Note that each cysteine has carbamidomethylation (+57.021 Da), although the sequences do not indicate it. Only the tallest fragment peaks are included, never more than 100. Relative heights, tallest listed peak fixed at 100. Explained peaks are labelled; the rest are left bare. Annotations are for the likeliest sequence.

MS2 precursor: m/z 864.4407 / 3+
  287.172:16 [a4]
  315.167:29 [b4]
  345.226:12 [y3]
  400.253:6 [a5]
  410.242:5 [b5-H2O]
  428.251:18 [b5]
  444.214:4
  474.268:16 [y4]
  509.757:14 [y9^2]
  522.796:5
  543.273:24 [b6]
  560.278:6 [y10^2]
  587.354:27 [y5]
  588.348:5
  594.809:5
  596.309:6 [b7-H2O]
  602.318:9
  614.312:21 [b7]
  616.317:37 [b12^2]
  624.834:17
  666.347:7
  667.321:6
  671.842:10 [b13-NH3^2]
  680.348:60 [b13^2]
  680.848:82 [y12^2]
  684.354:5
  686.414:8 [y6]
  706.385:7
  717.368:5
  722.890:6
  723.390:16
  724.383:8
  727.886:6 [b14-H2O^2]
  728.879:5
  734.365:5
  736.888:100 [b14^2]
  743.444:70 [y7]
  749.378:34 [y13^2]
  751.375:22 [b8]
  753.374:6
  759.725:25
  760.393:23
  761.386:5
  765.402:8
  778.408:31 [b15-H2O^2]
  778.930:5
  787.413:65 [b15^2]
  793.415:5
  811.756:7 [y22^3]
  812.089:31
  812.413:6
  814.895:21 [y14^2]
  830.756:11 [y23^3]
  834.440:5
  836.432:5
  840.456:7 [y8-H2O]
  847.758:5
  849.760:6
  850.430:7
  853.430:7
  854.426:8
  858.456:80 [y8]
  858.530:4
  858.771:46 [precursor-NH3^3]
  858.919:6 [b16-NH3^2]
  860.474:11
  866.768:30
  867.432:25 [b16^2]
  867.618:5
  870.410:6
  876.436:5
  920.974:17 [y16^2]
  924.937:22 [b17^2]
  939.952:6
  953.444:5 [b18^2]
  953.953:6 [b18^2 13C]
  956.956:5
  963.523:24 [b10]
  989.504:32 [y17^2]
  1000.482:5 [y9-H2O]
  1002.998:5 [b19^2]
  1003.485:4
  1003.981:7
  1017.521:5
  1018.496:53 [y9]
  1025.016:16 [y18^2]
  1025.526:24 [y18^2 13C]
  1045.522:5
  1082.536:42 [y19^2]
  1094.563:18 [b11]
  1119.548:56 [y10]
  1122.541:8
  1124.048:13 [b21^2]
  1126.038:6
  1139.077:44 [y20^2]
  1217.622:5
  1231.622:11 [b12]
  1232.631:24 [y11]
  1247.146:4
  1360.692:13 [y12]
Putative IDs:
1. TGGVLDAHLVMHQLTCN(deam)GVLEGIR | 99%
Monoisotopic mass: 2590.2996 Da; Precursor error: +0.3 ppm; Explained intensity: 78%; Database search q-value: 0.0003; Measured neutral mass: 2590.300 Da; Residues the ladder does not order: G3-V4, L9-V10, G22-R24

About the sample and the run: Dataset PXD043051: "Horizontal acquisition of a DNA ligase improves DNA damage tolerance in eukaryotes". The sample material stems from Adineta vaga. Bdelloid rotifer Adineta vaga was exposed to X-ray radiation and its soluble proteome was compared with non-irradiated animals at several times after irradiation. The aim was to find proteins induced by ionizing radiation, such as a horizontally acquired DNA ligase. The sample: material: whole animal soluble protein extract. Proteolysis: trypsin. Tandem mass spectra were obtained on timsTOF Pro.